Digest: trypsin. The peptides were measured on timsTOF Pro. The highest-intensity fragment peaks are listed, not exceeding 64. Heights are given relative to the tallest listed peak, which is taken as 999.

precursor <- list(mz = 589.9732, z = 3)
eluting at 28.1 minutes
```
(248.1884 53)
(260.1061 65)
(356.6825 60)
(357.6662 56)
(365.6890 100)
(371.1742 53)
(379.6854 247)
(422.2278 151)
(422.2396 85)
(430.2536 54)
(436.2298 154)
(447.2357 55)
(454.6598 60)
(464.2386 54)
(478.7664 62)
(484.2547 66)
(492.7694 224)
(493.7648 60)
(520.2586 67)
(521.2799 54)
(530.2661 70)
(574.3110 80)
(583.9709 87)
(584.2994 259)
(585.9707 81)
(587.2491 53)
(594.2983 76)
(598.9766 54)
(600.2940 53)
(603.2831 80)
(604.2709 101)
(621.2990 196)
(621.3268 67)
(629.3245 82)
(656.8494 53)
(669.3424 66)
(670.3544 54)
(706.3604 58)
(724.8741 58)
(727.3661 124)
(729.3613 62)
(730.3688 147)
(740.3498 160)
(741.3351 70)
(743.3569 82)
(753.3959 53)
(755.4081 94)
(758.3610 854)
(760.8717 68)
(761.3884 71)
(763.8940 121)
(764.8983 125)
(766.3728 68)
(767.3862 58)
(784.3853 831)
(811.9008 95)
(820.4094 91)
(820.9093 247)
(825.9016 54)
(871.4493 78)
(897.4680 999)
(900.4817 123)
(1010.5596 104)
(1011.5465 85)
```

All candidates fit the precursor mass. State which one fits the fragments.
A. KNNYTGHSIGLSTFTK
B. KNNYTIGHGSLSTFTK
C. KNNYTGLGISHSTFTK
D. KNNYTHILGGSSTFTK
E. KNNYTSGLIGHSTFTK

The answer is D. Matched b and y ion counts: 6 for A, 6 for B, 6 for C, 16 for D and 6 for E.

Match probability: 99%
Fragment matches: 727.3661 (y7); 784.3853 (y8); 897.4680 (y9); 1010.5596 (y10); 574.3110 (y11 2+); 706.3604 (y13 2+); 820.4094 (y15 2+); 520.2586 (b4); 621.2990 (b5); 758.3610 (b6); 379.6854 (b6 2+); 871.4493 (b7); 436.2298 (b7 2+); 492.7694 (b8 2+); 521.2799 (b9 2+); 760.8717 (b14 2+); 766.3728 (y8-H2O); 811.9008 (y15-NH3 2+); 603.2831 (b5-H2O); 604.2709 (b5-NH3); 740.3498 (b6-H2O); 741.3351 (b6-NH3); 371.1742 (b6-NH3 2+); 484.2547 (b8-NH3 2+); 730.3688 (a6); 583.9709 (p-H2O 3+); 584.2994 (p-NH3 3+)